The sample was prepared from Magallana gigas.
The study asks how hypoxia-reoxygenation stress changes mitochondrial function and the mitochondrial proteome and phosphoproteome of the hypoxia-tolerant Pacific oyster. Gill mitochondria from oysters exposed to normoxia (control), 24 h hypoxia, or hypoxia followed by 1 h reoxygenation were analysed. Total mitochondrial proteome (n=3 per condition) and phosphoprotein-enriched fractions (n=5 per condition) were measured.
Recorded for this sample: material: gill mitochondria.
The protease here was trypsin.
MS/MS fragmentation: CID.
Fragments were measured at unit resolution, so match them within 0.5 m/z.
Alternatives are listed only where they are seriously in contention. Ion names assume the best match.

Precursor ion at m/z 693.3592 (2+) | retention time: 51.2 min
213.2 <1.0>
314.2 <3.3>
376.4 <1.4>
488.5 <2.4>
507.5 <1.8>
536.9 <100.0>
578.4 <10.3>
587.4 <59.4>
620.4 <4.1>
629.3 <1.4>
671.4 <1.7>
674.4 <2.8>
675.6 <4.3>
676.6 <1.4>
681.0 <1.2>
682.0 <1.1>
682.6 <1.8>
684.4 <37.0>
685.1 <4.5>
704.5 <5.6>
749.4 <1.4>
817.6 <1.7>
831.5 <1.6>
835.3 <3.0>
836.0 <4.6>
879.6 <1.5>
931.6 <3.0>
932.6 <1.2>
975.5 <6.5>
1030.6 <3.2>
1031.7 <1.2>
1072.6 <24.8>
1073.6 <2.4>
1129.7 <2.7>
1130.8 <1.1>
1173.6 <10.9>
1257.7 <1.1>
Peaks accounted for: 620.4: y6; 975.5: y9 +PEE; 488.5: y9^2; 1072.6: y10 +P; 536.9: y10^2; 1173.6: y11 +T; 587.4: y11^2; 213.2: b2 +LV; 314.2: b3 +T; 879.6: b8; 578.4: y11-H2O^2; 684.4: precursor-H2O^2; 1073.6: y10 M+1
Best hit: LVTPPEEIMSGGR
Match confidence: 0.99
Modifications: none; Elemental formula: C59H100N16O20S; Theoretical neutral mass: 1384.7021 Da; Share of listed intensity explained: 83%; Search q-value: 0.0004